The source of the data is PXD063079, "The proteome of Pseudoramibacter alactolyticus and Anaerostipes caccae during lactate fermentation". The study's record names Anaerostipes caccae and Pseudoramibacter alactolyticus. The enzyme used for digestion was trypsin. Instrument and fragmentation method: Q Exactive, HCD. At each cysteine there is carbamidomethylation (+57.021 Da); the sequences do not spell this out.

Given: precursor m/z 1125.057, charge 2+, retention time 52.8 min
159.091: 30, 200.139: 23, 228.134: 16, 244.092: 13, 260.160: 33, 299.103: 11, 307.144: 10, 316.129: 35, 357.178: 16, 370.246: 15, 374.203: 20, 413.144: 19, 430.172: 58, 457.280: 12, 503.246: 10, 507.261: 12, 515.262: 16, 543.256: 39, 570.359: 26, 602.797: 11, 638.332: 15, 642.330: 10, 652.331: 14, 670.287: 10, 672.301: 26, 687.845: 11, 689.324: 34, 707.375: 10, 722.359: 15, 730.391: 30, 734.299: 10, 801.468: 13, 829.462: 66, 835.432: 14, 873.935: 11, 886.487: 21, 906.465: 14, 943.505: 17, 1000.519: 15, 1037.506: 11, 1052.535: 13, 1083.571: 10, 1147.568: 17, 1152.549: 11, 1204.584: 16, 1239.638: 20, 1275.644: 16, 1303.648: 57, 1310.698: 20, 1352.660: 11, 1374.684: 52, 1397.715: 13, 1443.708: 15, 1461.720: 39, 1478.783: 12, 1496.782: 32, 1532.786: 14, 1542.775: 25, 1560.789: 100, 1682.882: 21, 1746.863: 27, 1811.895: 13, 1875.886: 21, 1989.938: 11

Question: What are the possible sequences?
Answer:
  KGLASLCVGGGM[+15.9949]GVASVWENLQ (99%)

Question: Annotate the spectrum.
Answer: immonium W (159.091) | NL-CO internal (200.139) | NL internal (228.134) | EN internal (244.092) | y2+ (260.160) | WE internal (316.129) | y3-NH3+ (357.178) | b4+ (370.246) | y3+ (374.203) | WEN internal (430.172) | b5+ (457.280) | y4+ (503.246) | WENL internal (543.256) | b6+ (570.359) | b13++ (602.797) | b14++ (652.331) | y5-NH3+ (672.301) | b15++ (687.845) | y5+ (689.324) | b16-H2O++ (722.359) | b7+ (730.391) | a8+ (801.468) | b8+ (829.462) | b18++ (873.935) | b9+ (886.487) | b10+ (943.505) | b11+ (1000.519) | b12+ (1147.568) | b13+ (1204.584) | b14+ (1303.648) | b15+ (1374.684) | b16-CH4SO+ (1397.715) | b16-H2O+ (1443.708) | b16+ (1461.720) | b17-CH4SO+ (1496.782) | a17+ (1532.786) | b17-H2O+ (1542.775) | b17+ (1560.789) | b18+ (1746.863) | b19+ (1875.886) | b20+ (1989.938)

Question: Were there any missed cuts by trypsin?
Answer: Uncut after K1; total 1.